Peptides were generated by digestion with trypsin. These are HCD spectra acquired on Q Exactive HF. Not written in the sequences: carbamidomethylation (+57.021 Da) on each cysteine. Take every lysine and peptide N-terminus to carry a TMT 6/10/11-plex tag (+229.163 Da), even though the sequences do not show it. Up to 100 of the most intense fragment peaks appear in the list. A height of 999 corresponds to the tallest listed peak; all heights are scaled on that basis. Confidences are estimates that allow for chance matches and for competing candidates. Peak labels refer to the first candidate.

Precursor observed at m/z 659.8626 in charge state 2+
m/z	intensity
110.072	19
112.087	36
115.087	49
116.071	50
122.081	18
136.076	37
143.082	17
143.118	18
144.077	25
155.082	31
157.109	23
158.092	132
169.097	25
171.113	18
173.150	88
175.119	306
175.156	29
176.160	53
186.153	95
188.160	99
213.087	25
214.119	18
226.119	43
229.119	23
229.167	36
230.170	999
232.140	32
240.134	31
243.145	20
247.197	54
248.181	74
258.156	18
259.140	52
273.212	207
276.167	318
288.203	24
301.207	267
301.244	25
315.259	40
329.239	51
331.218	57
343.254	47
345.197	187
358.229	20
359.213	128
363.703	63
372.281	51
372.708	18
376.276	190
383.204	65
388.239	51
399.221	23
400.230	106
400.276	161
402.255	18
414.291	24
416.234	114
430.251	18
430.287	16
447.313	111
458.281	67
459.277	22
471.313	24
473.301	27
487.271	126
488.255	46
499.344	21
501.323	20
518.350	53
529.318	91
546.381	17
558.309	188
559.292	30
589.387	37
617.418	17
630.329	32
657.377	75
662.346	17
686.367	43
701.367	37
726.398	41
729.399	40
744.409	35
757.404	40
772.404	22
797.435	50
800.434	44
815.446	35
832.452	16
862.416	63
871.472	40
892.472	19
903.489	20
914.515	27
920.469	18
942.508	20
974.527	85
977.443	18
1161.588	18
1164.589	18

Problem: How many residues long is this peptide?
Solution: It has 11 residues.

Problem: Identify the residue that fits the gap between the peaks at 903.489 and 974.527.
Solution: Observed 71.038, residue mass 71.037, matched to alanine (A).

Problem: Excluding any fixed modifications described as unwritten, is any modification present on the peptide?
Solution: No modification to report.

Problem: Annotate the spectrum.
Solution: 175.119 (y1 +R) | 276.167 (y2 +T) | 662.346 (y6) | 832.452 (y8 +AV) | 903.489 (y9 +A) | 974.527 (y10 +A) | 345.197 (b1 +D) | 416.234 (b2 +A) | 487.271 (b3 +A) | 558.309 (b4 +A) | 657.377 (b5 +V) | 744.409 (b6 +S) | 815.446 (b7 +A) | 914.515 (b8 +V) | 157.109 (y1-H2O) | 158.092 (y1-NH3) | 258.156 (y2-H2O) | 259.140 (y2-NH3) | 726.398 (b6-H2O) | 797.435 (b7-H2O) | 388.239 (a2) | 459.277 (a3) | 214.119 (internal-AAA) | 112.087 (Imm-R-NH3) | 230.170 (cleaved tag)

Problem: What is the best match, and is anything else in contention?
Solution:
1) DAAAVSAVETR [99%]
Further peaks fit a co-eluting peptide: LDGGNAYPGAR, 2+, precursor 660.35. Ions: 400.230 (y4) | 458.281 (b2) | 686.367 (b5) | 757.404 (b6) | 862.416 (y9) | 920.469 (b7) | 977.443 (y10)